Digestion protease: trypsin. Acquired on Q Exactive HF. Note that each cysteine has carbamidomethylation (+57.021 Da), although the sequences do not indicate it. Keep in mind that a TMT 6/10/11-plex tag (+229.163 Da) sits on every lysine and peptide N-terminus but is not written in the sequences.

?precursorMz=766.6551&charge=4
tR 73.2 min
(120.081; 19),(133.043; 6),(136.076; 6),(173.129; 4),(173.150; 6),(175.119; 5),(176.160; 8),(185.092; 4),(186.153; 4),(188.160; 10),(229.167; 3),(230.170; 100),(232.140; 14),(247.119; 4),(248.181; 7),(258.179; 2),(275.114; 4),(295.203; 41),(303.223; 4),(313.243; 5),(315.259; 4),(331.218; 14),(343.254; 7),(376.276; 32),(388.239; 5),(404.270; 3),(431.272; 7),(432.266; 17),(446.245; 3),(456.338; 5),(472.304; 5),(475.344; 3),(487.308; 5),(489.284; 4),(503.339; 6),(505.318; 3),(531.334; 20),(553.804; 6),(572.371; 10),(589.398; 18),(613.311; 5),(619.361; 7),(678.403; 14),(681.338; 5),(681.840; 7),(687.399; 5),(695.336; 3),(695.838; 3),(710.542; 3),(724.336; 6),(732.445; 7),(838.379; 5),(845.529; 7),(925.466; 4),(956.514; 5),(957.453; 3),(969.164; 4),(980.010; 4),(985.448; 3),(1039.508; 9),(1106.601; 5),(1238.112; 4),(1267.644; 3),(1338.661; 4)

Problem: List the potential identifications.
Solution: TTVFSCNLGEKFDETTADGRK
P(correct): 0.99

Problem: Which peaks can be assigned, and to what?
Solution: imm. F = 120.081, imm. C(cam) = 133.043, intact tag = 230.170, y2-NH3++ = 258.179, y3++ = 295.203, a1 = 303.223, b1 = 331.218, y1 = 376.276, y5++ = 388.239, a2 = 404.270, b2 = 432.266, int. EK = 487.308, y7++ = 489.284, a3 = 503.339, b3 = 531.334, y8++ = 553.804, y3-NH3 = 572.371, y3 = 589.398, b4 = 678.403, y4-NH3 = 687.399, b6 = 925.466, y13++ = 956.514, b7 = 1039.508, y8 = 1106.601, b18++ = 1238.112, b10 = 1338.661

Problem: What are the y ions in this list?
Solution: y1, y3, y5, y7, y8 and y13.

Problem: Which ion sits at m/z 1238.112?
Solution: The peak at m/z 1238.112 belongs to b18++, i.e. the first 18 residues (TTVFSCNLGEKFDETTAD), charge 2+.

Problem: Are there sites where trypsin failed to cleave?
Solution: 2: after K11 and R20.

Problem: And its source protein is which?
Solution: Fatty acid-binding protein 5 (Fabp5, Q05816), residues 62 to 82.